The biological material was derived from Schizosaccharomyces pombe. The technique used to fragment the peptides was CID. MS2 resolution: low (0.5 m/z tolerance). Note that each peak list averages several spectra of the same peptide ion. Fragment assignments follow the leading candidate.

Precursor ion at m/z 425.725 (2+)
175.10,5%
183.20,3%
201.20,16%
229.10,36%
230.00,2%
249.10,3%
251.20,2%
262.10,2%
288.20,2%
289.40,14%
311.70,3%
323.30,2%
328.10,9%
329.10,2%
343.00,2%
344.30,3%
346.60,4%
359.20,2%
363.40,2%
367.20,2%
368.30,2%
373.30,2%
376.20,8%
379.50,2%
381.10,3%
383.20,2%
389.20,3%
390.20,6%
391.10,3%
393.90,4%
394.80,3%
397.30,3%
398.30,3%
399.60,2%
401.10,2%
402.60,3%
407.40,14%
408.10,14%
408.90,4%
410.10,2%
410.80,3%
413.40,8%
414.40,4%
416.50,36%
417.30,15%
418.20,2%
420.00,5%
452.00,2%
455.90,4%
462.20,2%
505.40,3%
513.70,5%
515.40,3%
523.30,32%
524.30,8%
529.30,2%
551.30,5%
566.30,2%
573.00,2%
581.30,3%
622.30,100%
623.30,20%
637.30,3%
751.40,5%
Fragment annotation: {"y1": 175.10, "a2": 201.20, "b2": 229.10, "y2": 262.10, "b3": 328.10, "y3": 376.20, "p-18^2": 416.50, "y4": 523.30, "y4 M+1": 524.30, "y5": 622.30, "y5 M+1": 623.30, "y6": 751.40}
Best candidate: VEVFNSR (near certain, 99%)
Modifications: none
Elemental formula: C37H59N11O12
Calculated monoisotopic mass: 849.4345 Da
Bonds covered: 6 of 6
Protein: ATP-dependent RNA helicase dbp6 (dbp6, Q76PD3)
Protein's organism: Schizosaccharomyces pombe
Stretches of unproven order: none